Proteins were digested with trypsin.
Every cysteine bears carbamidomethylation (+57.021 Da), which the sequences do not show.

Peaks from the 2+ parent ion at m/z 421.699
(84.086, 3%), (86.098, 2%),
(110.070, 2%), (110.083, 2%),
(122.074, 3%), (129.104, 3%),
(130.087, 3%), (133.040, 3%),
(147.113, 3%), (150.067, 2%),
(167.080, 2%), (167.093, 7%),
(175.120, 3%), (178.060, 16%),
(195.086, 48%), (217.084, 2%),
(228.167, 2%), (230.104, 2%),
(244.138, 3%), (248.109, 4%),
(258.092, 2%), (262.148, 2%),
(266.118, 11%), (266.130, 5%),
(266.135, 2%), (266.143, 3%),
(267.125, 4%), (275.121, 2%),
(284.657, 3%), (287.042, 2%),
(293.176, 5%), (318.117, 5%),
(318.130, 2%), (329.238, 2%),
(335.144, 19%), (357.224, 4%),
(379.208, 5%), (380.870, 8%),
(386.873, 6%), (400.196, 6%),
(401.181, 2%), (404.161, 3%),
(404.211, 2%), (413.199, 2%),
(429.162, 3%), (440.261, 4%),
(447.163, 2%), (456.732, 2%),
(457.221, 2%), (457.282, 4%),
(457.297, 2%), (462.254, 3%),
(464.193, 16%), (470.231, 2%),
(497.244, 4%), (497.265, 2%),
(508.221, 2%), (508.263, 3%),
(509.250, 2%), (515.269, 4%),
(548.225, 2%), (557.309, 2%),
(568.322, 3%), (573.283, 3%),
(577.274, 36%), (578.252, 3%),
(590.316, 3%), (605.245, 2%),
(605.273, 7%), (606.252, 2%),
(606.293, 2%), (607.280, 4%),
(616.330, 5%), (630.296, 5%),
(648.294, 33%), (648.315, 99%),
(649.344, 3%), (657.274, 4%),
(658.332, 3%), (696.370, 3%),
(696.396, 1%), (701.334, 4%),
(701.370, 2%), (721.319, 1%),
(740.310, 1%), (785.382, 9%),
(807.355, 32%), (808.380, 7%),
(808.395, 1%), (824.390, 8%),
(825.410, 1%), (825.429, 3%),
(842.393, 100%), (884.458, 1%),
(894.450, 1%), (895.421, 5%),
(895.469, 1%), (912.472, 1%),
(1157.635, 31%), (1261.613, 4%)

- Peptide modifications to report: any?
  No, nothing to report.

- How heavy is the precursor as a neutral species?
  841.383 Da, obtained as 2 × (m/z − 1.00728).

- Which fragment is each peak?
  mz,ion
86.098,immonium L/I
110.070,immonium H
167.093,a2
175.120,y1
195.086,b2
266.130,b3
318.117,y2-NH3
335.144,y2
379.208,b4
447.163,y3-NH3
464.193,y3
577.274,y4
630.296,y5-H2O
648.315,y5
785.382,y6
842.393,precursor

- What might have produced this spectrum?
  GHAIECR
Certainty: 99%
Other contenders: none

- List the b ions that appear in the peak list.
  b2, b3 and b4.

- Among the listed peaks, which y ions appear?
  y1, y2, y3, y4, y5 and y6.

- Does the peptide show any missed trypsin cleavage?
  None.